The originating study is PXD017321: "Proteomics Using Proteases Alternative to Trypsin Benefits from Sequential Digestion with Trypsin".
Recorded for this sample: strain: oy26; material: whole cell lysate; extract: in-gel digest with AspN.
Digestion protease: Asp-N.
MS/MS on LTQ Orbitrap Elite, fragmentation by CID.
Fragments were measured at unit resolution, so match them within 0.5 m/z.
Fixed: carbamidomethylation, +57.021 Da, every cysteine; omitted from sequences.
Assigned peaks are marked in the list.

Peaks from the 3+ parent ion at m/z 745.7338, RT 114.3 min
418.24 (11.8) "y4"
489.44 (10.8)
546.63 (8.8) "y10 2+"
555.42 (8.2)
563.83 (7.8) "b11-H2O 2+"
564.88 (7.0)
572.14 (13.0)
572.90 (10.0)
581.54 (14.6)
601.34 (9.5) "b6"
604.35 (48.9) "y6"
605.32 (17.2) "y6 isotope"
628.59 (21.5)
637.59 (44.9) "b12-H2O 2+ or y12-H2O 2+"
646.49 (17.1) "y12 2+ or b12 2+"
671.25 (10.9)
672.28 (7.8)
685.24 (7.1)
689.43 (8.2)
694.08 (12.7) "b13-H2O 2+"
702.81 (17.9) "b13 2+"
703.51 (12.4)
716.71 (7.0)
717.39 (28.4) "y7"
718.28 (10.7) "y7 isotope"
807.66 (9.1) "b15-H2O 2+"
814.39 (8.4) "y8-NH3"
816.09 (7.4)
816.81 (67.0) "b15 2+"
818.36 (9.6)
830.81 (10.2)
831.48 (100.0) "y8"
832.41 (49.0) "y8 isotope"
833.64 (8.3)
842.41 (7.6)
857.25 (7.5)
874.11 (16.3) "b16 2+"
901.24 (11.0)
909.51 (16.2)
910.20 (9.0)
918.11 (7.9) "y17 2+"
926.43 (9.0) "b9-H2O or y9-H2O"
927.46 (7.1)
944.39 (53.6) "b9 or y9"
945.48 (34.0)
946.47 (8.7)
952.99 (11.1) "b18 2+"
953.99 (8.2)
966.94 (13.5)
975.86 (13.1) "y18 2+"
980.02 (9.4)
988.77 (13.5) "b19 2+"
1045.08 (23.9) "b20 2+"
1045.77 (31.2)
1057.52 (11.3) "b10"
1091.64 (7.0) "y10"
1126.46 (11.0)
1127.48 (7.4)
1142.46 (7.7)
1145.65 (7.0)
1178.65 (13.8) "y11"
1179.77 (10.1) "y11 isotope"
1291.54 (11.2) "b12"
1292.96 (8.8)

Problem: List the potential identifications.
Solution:
- DAVDSLKQSLSFINLDASALK, probability 0.99

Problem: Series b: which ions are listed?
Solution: b6, b10, b12, b13, b15, b16, b18, b19 and b20.

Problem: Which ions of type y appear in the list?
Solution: y4, y6, y7, y8, y10, y11, y17 and y18.

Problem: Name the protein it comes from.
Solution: Probable sulfite reductase [NADPH] flavoprotein component (SPCC584.01c, Q09878), residues 540 to 560.

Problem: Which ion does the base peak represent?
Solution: m/z 831.48: y8, the last 8 residues (NLDASALK), charge 1+.